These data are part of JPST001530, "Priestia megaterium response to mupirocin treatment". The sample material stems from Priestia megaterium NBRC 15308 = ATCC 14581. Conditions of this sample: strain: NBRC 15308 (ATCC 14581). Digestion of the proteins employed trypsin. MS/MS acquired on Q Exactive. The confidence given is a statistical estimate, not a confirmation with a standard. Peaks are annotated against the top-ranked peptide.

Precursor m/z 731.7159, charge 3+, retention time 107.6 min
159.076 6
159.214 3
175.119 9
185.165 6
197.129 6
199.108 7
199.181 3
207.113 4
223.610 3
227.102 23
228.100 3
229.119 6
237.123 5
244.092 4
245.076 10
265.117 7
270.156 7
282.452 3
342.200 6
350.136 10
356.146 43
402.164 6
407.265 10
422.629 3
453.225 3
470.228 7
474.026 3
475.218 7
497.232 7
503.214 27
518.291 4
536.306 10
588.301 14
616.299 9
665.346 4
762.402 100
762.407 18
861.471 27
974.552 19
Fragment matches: y3 (407.265), y4 (536.306), y5 (665.346), y6 (762.402), y7 (861.471), y8 (974.552), b2 (159.076), b4 (402.164), y4-18 (518.291), b5-18 (497.232), VP internal (197.129), PE-28 internal (199.108), PE internal (227.102), DL internal (229.119), QD internal (244.092), DE internal (245.076), DLL internal (342.200), SFD internal (350.136), PEE internal (356.146), PEEF internal (503.214), PEEFL internal (616.299)
Sequence: GTQDLLSFDEIIVPEEFLK, probability 90%
PTMs: none | Formula: C101H157N21O33 | Monoisotopic mass: 2192.1253 Da | Mass error: +0.3 ppm | Matched intensity: 76% | Bonds covered: 8 of 18 | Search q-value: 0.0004 | From protein: Putative plasmid stability protein (BG04_5842, A0A0B6AL39) | Protein positions: 180-198 | Protein's organism: Priestia megaterium